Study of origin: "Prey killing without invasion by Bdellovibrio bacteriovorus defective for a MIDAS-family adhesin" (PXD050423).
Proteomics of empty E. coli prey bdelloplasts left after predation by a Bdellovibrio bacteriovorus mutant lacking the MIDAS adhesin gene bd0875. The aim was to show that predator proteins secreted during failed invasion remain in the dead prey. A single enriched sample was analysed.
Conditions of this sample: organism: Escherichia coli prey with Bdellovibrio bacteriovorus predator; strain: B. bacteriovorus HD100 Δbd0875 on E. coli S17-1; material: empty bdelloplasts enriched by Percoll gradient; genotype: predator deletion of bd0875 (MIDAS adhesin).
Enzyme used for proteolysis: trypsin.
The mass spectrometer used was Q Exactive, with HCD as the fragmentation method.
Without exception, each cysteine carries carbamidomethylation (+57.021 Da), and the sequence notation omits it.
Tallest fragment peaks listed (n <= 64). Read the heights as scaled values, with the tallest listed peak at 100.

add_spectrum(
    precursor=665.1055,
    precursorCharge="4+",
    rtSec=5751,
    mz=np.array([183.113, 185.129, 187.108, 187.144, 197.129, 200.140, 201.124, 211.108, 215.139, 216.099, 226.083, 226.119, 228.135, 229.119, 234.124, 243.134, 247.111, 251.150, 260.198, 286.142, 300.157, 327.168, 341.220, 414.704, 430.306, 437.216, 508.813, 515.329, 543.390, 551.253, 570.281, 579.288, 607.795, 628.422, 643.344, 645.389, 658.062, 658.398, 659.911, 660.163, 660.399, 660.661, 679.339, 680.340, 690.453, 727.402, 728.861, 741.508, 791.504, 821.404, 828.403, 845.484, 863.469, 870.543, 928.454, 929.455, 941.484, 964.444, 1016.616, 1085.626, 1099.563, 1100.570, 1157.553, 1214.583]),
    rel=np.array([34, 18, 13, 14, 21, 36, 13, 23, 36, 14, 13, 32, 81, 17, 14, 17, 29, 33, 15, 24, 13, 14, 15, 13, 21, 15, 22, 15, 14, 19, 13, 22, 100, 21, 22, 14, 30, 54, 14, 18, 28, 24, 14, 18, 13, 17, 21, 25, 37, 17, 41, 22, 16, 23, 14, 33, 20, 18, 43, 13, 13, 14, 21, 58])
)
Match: IHYREEITDGLENAPQTFIGLLK (99%)
Modifications: none | Elemental formula: C120H189N31O37 | Mass error: +2.6 ppm | Explained intensity: 39% | Backbone bonds with an ion: 13 of 22 | Measured neutral mass: 2656.393 Da
Explained peaks:
260.20: y2
187.14: y3^2
430.31: y4
543.39: y5
690.45: y6
791.50: y7
1016.62: y9
508.81: y9^2
251.15: b2
828.40: b6
414.70: b6^2
941.48: b7
1157.55: b9
579.29: b9^2
1214.58: b10
607.80: b10^2
728.86: b12^2
821.40: b14^2
570.28: b9-H2O^2
286.14: int DGL
300.16: int GLE
327.17: int PQT